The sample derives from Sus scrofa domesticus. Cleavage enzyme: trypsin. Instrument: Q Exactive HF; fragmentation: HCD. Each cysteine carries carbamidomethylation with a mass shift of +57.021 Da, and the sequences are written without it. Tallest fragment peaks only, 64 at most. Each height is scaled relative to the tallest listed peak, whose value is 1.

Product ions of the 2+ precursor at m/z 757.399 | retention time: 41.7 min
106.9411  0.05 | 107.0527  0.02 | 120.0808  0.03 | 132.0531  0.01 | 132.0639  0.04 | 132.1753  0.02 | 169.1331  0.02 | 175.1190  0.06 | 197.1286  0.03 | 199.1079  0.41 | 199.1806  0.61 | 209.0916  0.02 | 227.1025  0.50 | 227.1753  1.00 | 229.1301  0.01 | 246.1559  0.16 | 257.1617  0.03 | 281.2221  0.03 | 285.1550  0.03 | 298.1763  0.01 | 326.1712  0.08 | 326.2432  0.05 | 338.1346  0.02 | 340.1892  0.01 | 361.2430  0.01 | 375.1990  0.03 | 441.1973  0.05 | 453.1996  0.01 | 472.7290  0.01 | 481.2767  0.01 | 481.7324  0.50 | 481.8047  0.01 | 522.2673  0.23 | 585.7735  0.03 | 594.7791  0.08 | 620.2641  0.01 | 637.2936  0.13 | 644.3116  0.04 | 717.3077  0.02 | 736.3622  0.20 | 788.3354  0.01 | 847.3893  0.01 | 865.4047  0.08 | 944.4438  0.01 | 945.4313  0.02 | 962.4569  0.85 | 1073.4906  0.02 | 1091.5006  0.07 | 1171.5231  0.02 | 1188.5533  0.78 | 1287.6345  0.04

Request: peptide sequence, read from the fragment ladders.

The precursor sits at m/z 757.399 with charge 2+, so the neutral mass is 1512.783 Da.

y-ion series, C-terminus onward, starting at 19.018 (water plus a proton):
y1 175.1190: +156.1012 = R
y2 246.1559: +71.0369 = A
y3 375.1990: +129.0431 = E
y4 522.2673: +147.0683 = F
y5 637.2936: +115.0263 = D
y6 736.3622: +99.0686 = V
y7 865.4047: +129.0425 = E
y8 962.4569: +97.0522 = P
y9 1091.5006: +129.0437 = E
y10 1188.5533: +97.0527 = P
Last y -> MH+ (whole peptide): 325.24 = unidentified residues

b ions, from the N-terminus, starting at a proton (1.007):
b2 227.1753: +226.1680 = maybe L/I + L/I
b3 326.2432: +99.0679 = V

These steps get as far as [226.1680 Da]VPEPEVDFEAR, leaving the gaps open.

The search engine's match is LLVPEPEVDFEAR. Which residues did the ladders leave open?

226.1680 Da is LL, whose residues add up to 226.168.
Peptide mass: 1512.782 Da (calculated).

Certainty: confident, 99%
Matched peaks: 120.08 = imm. F, 169.13 = VP-CO internal, 175.12 = y1, 197.13 = VP internal, 199.11 = PE-CO internal, 199.18 = a2, 209.09 = PE-H2O internal, 227.10 = PE internal, 227.18 = b2, 229.13 = y2-NH3, 246.16 = y2, 326.17 = VPE internal, 326.24 = b3, 375.20 = y3, 441.20 = PEVD internal, 453.20 = PEPE internal, 472.73 = y8-H2O++, 481.73 = y8++, 522.27 = y4, 585.77 = y10-H2O++, 594.78 = y10++, 620.26 = y5-NH3, 637.29 = y5, 644.31 = y11++, 717.31 = PEVDFE internal, 736.36 = y6, 847.39 = y7-H2O, 865.40 = y7, 944.44 = y8-H2O, 945.43 = y8-NH3, 962.46 = y8, 1073.49 = y9-H2O, 1091.50 = y9, 1171.52 = y10-NH3, 1188.55 = y10